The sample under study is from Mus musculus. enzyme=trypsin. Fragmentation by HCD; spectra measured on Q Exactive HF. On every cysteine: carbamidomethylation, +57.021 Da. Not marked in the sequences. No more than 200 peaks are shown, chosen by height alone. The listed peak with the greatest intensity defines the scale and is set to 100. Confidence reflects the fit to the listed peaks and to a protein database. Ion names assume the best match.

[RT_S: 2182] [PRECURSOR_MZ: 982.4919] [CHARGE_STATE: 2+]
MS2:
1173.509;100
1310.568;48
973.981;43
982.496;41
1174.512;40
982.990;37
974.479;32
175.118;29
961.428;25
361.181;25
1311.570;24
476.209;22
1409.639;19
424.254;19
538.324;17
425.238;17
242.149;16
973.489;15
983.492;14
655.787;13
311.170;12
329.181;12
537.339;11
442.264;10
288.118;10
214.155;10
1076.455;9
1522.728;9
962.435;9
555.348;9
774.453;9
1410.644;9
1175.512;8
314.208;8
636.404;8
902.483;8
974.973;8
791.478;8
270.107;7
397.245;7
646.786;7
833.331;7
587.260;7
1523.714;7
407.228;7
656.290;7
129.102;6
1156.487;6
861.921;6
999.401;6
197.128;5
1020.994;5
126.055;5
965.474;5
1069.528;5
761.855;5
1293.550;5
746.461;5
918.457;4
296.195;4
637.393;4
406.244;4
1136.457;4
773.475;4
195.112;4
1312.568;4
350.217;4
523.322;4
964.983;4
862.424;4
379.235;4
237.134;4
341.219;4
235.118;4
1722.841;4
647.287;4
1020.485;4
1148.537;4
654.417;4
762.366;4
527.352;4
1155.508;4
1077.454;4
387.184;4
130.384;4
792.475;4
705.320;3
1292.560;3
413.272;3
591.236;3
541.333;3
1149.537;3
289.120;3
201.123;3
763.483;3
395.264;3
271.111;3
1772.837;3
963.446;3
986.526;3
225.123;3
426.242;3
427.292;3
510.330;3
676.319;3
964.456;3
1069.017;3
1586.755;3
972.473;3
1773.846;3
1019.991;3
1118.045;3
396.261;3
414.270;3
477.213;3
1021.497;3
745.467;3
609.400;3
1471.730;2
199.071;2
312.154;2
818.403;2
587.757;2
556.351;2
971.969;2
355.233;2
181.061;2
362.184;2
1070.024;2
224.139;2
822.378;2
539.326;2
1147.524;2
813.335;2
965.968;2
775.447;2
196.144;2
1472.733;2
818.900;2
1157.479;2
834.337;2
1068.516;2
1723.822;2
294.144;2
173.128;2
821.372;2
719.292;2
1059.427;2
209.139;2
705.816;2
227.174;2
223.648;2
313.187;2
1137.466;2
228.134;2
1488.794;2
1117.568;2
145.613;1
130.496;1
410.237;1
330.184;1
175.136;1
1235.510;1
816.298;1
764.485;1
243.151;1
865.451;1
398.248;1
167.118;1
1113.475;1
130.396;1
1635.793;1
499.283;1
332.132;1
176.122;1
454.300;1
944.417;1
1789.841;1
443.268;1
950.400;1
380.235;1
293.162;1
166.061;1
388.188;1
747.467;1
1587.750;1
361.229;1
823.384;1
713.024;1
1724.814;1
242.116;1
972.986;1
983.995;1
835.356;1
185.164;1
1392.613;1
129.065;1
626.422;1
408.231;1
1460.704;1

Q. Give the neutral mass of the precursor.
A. The m/z less the proton mass (1.00728), all multiplied by 2, is 1962.969 Da.

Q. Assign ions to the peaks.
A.
175.118: y1
361.181: y3
476.209: y4
591.236: y5
719.292: y6
833.331: y7
961.428: y8
1076.455: y9
1173.509: y10
587.260: y10++
1310.568: y11
655.787: y11++
1409.639: y12
705.320: y12++
1522.728: y13
761.855: y13++
1635.793: y14
818.403: y14++
1722.841: y15
861.921: y15++
918.457: y16++
242.149: b2
329.181: b3
442.264: b4
555.348: b5
654.417: b6
791.478: b7
1059.427: y9-NH3
1155.508: y10-H2O
1156.487: y10-NH3
1292.560: y11-H2O
1293.550: y11-NH3
646.786: y11-H2O++
1392.613: y12-NH3
224.139: b2-H2O
225.123: b2-NH3
311.170: b3-H2O
312.154: b3-NH3
424.254: b4-H2O
425.238: b4-NH3
537.339: b5-H2O
538.324: b5-NH3
636.404: b6-H2O
637.393: b6-NH3
774.453: b7-NH3
986.526: b9-NH3
1772.837: b16-NH3
214.155: a2
414.270: a4
527.352: a5
626.422: a6
763.483: a7
973.489: parent-H2O++
973.981: parent-NH3++
982.496: parent++
173.128: internal LS-CO
201.123: internal LS
209.139: internal VH-CO
227.174: internal IL
235.118: internal HP
237.134: internal VH
296.195: internal LSI-H2O
314.208: internal LSI
350.217: internal LVH
413.272: internal SILV
427.292: internal LSIL
176.122: y1 13C
243.151: b2 13C
330.184: b3 13C
362.184: y3 13C
426.242: b4-NH3 13C
443.268: b4 13C
477.213: y4 13C
539.326: b5-NH3 13C
556.351: b5 13C
587.757: y10++ 13C
647.287: y11-H2O++ 13C
656.290: y11++ 13C
705.816: y12++ 13C
764.485: a7 13C
792.475: b7 13C
818.900: y14++ 13C
834.337: y7 13C
862.424: y15++ 13C
962.435: y8 13C
963.446: y8 13C2
964.456: y8 13C3
974.479: parent-NH3++ 13C
974.973: parent-NH3++ 13C2
982.990: parent++ 13C
983.492: parent++ 13C2
983.995: parent++ 13C3
1077.454: y9 13C
1174.512: y10 13C
1175.512: y10 13C2
1311.570: y11 13C
1312.568: y11 13C2
1410.644: y12 13C
1773.846: b16-NH3 13C

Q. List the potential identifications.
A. QLSILVHPDKNQDDADR
Posterior probability: 0.99

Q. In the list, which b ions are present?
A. b2, b3, b4, b5, b6 and b7.

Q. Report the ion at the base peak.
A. m/z 1173.509 is due to y10, that is, the last 10 residues (PDKNQDDADR), charge 1+.

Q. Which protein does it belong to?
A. DnaJ homolog subfamily C member 8 (Dnajc8, Q6NZB0), residues 79 to 95.